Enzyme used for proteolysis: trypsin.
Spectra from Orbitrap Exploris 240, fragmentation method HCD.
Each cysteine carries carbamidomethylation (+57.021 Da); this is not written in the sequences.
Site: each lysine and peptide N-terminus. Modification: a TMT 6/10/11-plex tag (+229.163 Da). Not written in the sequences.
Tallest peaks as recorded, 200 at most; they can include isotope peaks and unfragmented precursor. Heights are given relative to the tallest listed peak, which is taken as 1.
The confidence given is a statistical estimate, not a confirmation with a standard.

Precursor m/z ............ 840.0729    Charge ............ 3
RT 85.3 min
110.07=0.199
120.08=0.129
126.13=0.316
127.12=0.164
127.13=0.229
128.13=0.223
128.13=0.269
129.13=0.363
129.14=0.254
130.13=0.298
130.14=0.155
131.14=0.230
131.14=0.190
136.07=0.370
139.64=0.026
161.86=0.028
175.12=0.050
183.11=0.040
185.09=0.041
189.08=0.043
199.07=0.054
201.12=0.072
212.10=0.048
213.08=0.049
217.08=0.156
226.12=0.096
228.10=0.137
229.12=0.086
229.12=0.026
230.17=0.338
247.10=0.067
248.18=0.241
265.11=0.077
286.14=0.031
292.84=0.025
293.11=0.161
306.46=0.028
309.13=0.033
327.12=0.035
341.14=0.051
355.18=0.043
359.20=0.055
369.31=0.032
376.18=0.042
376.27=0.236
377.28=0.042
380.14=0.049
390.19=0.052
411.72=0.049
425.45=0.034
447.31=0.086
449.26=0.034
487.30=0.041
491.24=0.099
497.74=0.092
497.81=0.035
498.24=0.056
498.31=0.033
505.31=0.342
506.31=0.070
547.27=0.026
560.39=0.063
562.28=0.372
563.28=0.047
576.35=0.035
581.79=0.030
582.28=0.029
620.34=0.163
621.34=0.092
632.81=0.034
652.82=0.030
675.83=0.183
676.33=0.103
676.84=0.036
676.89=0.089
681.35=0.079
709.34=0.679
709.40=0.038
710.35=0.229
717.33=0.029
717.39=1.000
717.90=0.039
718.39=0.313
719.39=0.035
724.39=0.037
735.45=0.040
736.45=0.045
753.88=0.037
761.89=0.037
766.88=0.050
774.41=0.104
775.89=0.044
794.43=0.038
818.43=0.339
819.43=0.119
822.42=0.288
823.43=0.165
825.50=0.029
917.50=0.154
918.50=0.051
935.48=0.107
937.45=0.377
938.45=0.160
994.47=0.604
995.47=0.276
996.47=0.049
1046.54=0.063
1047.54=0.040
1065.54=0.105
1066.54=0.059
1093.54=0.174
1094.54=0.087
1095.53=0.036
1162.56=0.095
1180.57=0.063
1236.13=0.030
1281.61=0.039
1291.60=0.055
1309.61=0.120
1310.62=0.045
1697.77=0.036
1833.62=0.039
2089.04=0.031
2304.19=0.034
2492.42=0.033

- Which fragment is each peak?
  - 120.08: imm. F
- 126.13: reporter
- 127.12: reporter
- 127.13: reporter
- 128.13: reporter
- 128.13: reporter
- 129.13: reporter
- 129.14: reporter
- 130.13: reporter
- 130.14: reporter
- 131.14: reporter
- 131.14: reporter
- 136.07: imm. Y
- 183.11: int(VT-18)
- 185.09: int(PD-28)
- 189.08: int(SE-28)
- 199.07: int(SE-18)
- 201.12: int(VT)
- 213.08: int(PD)
- 217.08: int(SE)
- 229.12: int(LD)
- 230.17: tag ion
- 265.11: int(EY-28)
- 286.14: int(LDG)
- 293.11: int(EY)
- 359.20: y4^2+
- 376.18: int(FLD)
- 376.27: y1
- 377.28: y1 isotope
- 380.14: int(SEY)
- 390.19: b1
- 487.30: y2-18
- 491.24: b2
- 505.31: y2
- 506.31: y2 isotope
- 562.28: b3
- 563.28: b3 isotope
- 620.34: y3
- 621.34: y3 isotope
- 681.35: a4
- 709.34: b4
- 710.35: y17^3+
- 717.39: y4
- 718.39: y4 isotope
- 719.39: y4 2nd isotope
- 794.43: a5
- 818.43: y5
- 819.43: y5 isotope
- 822.42: b5
- 823.43: b5 isotope
- 917.50: y6
- 918.50: y6 isotope
- 937.45: b6
- 938.45: b6 isotope
- 994.47: b7
- 995.47: b7 isotope
- 996.47: b7 2nd isotope
- 1046.54: y7
- 1047.54: y7 isotope
- 1065.54: a8
- 1066.54: a8 isotope
- 1093.54: b8
- 1094.54: b8 isotope
- 1162.56: b9-18
- 1180.57: b9
- 1281.61: a10
- 1291.60: b10-18
- 1309.61: b10
- 1310.62: b10 isotope

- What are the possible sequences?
  CTAFLDGVSEYEVTPDEK (firm, 99%)